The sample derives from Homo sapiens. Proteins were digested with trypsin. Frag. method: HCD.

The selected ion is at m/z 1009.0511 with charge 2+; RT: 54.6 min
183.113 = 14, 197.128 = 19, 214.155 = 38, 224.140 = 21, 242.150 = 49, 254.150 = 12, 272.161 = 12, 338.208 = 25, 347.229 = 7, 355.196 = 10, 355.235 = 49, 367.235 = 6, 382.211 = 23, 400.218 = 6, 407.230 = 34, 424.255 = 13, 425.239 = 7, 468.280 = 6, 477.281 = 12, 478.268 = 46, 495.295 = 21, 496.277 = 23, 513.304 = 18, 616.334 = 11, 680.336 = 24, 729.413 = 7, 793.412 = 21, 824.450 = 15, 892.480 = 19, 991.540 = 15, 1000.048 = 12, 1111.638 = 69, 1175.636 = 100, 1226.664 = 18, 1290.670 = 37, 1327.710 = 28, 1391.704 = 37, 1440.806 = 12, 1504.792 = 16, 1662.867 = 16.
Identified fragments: y3 = 347.229, y6 = 680.336, y7 = 793.412, y8 = 892.480, y9 = 991.540, y9^2 = 496.277, y11 = 1175.636, y12 = 1290.670, y13 = 1391.704, y14 = 1504.792, y16 = 1662.867, b2 = 242.150, b3 = 355.235, b5 = 513.304, y6-64 = 616.334, y7-64 = 729.413, y11-64 = 1111.638, y12-64 = 1226.664, y13-64 = 1327.710, b2-18 = 224.140, b3-17 = 338.208, b4-18 = 424.255, b4-17 = 425.239, b5-18 = 495.295, b8-18 = 824.450, a2 = 214.155, precursor-18^2 = 1000.048, internal LSA-18 = 254.150, internal LSA = 272.161
Leading candidate: QLLSALTDPSVVIM[Oxidation]ADSLK, high, 99%
Modified residues: oxidation on M14
Monoisotopic mass: 2016.0813 Da
Precursor mass error: +3.1 ppm
Intensity explained: 80%
Cleavages seen: 11 of 18
Species: Homo sapiens
Residues whose order the peaks leave open: Q1-L2, S4-A5, P9-S10, M14-D16, S17-K19